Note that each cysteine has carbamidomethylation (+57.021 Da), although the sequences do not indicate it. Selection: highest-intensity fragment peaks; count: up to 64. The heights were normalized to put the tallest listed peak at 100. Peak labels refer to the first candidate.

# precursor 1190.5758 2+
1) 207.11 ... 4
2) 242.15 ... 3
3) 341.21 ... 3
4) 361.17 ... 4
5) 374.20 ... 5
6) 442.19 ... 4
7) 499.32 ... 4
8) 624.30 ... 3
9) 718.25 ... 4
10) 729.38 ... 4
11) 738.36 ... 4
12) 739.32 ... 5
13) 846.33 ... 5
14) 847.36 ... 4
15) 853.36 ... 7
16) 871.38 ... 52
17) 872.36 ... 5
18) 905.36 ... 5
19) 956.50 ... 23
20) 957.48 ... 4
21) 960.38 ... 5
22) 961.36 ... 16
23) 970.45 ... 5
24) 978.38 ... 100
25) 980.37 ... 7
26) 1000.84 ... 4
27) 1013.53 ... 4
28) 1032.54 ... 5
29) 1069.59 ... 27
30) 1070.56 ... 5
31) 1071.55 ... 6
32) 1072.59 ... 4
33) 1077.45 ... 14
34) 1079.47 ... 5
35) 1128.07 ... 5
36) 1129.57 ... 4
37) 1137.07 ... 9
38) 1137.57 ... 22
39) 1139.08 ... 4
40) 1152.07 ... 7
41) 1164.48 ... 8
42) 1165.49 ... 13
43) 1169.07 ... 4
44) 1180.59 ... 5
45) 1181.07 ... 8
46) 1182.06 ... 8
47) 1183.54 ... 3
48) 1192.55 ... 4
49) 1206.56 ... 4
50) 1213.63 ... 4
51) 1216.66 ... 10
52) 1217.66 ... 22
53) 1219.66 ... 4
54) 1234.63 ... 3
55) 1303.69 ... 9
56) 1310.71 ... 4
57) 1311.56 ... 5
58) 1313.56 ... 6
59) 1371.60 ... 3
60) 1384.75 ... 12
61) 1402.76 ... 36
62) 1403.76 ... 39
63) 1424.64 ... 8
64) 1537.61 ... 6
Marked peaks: 361.17 (y3+ +IDN), 978.38 (y8+), 1077.45 (y9+ +V), 1164.48 (y10+ +S), 1311.56 (y11+ +F), 1424.64 (y12+ +I), 499.32 (b5+), 729.38 (b7+ +DD), 956.50 (b9+ +NI), 1069.59 (b10+ +I), 1216.66 (b11+ +F), 1303.69 (b12+ +S), 1402.76 (b13+ +V), 960.38 (y8-H2O+), 961.36 (y8-NH3+), 1384.75 (b13-H2O+), 1182.06 (precursor-NH3++), 1403.76 (b13+ isotope)
Assignment: SLGLKDDNIIFSVP(+15.99)TDQCIDN
Reliability: 35%

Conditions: The biological source of the sample is Mus musculus. The sample: material: spleen macrophages; health: beta-thalassemia; genotype: Hbbth3/+ (heterozygous beta1/beta2 globin deletion). Proteolysis: trypsin. Spectra were acquired on timsTOF Pro 2.